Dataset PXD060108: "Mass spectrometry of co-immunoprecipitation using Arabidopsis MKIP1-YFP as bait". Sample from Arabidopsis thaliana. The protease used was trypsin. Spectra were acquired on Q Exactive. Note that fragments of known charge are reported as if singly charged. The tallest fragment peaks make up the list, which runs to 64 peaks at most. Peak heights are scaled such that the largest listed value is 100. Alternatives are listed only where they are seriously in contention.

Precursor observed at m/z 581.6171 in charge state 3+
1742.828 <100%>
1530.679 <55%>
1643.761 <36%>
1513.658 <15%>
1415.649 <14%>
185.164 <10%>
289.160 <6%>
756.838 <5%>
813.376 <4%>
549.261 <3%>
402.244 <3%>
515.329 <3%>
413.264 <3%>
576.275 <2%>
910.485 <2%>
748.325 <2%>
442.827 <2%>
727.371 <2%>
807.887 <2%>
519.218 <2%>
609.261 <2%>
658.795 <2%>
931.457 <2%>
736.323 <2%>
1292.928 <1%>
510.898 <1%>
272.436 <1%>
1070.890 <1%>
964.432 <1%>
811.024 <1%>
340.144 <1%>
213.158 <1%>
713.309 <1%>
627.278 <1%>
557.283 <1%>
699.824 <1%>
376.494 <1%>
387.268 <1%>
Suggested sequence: VLDVVYNASNNELVR with a calcium ion in place of two protons (+37.947 Da); the site is not settled
ID confidence: 40%
Competing matches: anything else (confidence 60%)
Precursor neutral mass: 1741.829 Da
Assigned peaks:
a2 185.164
b2 213.158
y3 387.268
y13(3+) 510.898
y9-NH3(2+) 519.218
y10(2+) 609.261
y11(2+) 658.795
y13-H2O(2+) 756.838
y14-H2O(2+) 813.376
y12 1415.649
y13-NH3 1513.658
y13 1530.679
y14 1643.761
precursor 1742.828